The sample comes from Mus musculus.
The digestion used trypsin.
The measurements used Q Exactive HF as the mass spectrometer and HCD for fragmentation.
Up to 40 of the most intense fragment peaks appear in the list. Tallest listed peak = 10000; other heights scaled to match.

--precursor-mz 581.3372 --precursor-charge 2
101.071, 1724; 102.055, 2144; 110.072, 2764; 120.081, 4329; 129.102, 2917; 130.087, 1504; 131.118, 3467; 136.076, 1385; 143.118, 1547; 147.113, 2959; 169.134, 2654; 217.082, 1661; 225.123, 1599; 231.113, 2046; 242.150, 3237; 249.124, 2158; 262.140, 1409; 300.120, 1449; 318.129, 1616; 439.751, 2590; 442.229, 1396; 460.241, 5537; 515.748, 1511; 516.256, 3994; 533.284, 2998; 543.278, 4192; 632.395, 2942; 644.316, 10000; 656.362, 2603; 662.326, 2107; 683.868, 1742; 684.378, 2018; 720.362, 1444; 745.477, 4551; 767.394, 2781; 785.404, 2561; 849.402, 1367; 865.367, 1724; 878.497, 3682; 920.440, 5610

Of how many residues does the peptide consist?
10 residues.

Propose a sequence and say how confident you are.
TDTVIILCRK
Estimated probability: 99%

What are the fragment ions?
* 745.477 = y6+
* 147.113 = y1+
* 632.395 = y5+
* 129.102 = y1-H2O+
* 217.082 = b2+
* 318.129 = b3+
* 130.087 = y1-NH3+
* 300.120 = b3-H2O+

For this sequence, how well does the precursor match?
The theoretical m/z is 581.3366, which gives an error of +1.0 ppm.